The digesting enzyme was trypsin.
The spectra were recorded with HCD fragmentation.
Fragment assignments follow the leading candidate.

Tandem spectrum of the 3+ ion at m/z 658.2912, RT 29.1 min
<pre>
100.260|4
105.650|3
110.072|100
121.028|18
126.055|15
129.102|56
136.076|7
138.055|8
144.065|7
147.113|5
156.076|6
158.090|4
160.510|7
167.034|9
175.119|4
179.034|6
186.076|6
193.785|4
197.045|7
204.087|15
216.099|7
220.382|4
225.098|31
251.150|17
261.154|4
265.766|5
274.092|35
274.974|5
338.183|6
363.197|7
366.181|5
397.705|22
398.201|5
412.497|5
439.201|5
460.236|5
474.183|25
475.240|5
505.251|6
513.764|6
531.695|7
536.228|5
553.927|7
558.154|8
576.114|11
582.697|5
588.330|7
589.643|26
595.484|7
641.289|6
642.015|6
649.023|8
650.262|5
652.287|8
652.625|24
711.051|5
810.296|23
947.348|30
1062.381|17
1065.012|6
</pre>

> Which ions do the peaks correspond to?
y1 (175.119) | y4 (536.228) | y5 (650.262) | y6 (810.296) | y7 (947.348) | y7++ (474.183) | y8 (1062.381) | y8++ (531.695) | b2 (225.098) | b3 (338.183) | b4 (475.240) | b5 (588.330) | b6++ (363.197) | b9++ (513.764) | y1-NH3 (158.090) | b7-H2O++ (397.705) | b9-NH3++ (505.251) | precursor-H2O+++ (652.287) | precursor-NH3+++ (652.625) | int LH (251.150) | immonium H (110.072)

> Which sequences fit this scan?
HSLHLHSVN(+0.98)HC(+57.02)NC(+57.02)NSR (0.99)

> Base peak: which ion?
At m/z 110.072: immonium H, corresponding to the immonium ion of histidine.

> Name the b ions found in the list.
b2, b3, b4, b5, b6 and b9.

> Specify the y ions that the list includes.
y1, y4, y5, y6, y7 and y8.